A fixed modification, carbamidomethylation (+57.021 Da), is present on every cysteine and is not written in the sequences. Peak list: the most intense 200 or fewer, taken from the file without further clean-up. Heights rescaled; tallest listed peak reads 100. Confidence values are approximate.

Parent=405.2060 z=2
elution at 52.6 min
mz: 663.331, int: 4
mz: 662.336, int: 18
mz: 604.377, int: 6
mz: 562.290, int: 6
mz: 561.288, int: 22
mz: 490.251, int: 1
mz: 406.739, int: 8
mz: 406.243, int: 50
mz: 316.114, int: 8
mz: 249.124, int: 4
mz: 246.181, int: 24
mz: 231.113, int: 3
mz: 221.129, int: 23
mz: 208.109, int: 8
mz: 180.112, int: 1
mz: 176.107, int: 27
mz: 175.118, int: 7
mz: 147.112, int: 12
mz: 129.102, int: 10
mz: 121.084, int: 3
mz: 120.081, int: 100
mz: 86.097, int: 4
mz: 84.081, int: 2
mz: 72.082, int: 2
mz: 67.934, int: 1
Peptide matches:
1. FTAEDVK: very strong, 99%
Modified residues: none | Elemental formula: C36H56N8O13 | Calculated mass: 808.3967 Da | Bond coverage: 5 of 6 | Protein's organism: Pseudomonas putida
Marked peaks: 120.081: immonium F, 246.181: y2, 221.129: a2, 561.288: y5, 662.336: y6, 147.112: y1, 129.102: y1-H2O, 316.114: internal AED, 562.290: y5 M+1, 249.124: b2, 231.113: b2-H2O, 121.084: immonium F M+1, 72.082: immonium V, 84.081: immonium K-NH3, 490.251: y4

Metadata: Taxon: Pseudomonas putida KT2440. Conditions of this sample: strain: PaW85 (KT2440 isogenic); material: whole cells; genotype: truA deletion; medium: M9 glucose + casamino acids; time: mid-log phase. The protease here was trypsin. Spectra from LTQ Orbitrap XL.